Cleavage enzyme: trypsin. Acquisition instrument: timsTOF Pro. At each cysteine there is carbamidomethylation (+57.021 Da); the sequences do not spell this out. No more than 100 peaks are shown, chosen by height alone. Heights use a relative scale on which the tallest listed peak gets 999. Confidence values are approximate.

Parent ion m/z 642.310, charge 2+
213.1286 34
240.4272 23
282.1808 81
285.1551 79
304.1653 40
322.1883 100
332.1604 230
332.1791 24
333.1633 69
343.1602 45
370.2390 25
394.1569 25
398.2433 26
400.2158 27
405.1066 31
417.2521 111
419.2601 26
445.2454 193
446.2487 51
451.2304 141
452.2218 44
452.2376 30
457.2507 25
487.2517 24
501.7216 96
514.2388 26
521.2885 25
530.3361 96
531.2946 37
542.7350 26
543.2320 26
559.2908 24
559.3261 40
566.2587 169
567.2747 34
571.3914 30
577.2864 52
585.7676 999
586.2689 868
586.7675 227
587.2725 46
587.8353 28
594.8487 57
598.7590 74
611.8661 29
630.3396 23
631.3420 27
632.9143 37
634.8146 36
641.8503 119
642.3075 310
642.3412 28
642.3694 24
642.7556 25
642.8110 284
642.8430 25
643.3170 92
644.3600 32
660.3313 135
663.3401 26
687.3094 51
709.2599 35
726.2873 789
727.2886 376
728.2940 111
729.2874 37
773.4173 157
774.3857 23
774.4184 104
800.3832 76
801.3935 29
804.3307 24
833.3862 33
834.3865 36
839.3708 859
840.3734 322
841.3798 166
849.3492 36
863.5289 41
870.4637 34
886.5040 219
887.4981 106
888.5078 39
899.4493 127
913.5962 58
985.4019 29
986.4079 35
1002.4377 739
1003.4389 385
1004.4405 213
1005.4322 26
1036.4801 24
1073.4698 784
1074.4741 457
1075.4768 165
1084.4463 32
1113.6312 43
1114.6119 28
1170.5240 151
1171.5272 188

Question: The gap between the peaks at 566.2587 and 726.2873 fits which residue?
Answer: Observed 160.0286, residue mass 160.0306, matched to cysteine (C) with carbamidomethylation.

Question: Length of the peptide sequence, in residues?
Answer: 10 amino acid residues.

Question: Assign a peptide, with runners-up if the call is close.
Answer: LPAYICDEFR
Confidence: near certain

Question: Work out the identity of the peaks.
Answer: 282.1808 b3 | 322.1883 y2 | 332.1604 internal PAY | 333.1633 internal PAY isotope | 405.1066 internal CDE | 417.2521 a4 | 445.2454 b4 | 446.2487 b4 isotope | 451.2304 y3 | 452.2376 y3 isotope | 501.7216 y7++ | 566.2587 y4 | 585.7676 y9++ | 586.2689 y9++ isotope | 586.7675 y9++ 2nd isotope | 587.2725 y9++ 3rd isotope | 642.3075 precursor++ | 709.2599 y5-NH3 | 726.2873 y5 | 727.2886 y5 isotope | 728.2940 y5 2nd isotope | 833.3862 b7 | 839.3708 y6 | 840.3734 y6 isotope | 841.3798 y6 2nd isotope | 985.4019 y7-NH3 | 986.4079 y7-NH3 isotope | 1002.4377 y7 | 1003.4389 y7 isotope | 1004.4405 y7 2nd isotope | 1073.4698 y8 | 1074.4741 y8 isotope | 1075.4768 y8 2nd isotope | 1170.5240 y9 | 1171.5272 y9 isotope

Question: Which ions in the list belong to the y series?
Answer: y2, y3, y4, y5, y6, y7, y8 and y9.

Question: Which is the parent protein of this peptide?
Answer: WASH complex subunit strumpellin (EDS130_LOCUS22233, A0A814S7T7, Adineta ricciae), residues 1222 to 1231; the same sequence is also encoded elsewhere (other genes: 6).